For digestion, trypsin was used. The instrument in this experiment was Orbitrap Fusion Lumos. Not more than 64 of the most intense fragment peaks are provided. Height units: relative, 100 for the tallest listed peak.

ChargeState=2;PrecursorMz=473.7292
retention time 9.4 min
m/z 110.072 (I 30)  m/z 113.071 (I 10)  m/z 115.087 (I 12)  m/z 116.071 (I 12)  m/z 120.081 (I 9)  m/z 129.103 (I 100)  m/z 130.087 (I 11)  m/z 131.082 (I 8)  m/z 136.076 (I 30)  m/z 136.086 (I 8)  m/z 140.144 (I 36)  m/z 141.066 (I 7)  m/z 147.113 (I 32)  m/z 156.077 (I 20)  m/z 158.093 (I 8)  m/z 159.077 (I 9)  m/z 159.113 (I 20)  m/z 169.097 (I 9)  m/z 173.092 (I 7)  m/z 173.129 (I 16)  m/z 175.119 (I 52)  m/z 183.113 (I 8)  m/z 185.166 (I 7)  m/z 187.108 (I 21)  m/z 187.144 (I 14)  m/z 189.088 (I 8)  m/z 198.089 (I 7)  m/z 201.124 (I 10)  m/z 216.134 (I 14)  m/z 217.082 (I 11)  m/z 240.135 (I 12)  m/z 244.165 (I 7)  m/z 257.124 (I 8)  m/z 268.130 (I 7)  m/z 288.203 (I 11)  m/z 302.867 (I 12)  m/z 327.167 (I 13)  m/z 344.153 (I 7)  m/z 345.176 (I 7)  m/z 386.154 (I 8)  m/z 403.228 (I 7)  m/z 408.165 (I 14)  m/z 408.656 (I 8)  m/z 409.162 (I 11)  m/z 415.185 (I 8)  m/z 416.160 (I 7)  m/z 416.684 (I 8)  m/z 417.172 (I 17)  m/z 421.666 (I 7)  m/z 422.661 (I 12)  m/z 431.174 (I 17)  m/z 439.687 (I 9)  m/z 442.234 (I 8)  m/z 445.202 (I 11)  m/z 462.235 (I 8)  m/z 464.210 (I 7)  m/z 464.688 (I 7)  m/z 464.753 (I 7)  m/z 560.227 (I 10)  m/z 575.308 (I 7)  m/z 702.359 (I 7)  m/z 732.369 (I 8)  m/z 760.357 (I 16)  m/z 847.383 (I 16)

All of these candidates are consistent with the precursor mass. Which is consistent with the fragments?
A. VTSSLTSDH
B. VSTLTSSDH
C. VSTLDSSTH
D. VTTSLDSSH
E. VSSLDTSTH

Choose E, VSSLDTSTH.

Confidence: very strong, 99%
Assigned peaks: 110.072 is immonium H, 156.077 is y1, 159.113 is a2, 169.097 is b2-H2O, 187.108 is b2, 257.124 is y2, 344.153 is y3, 415.185 is y8-H2O(2+), 445.202 is y4, 560.227 is y5, 760.357 is y7, 847.383 is y8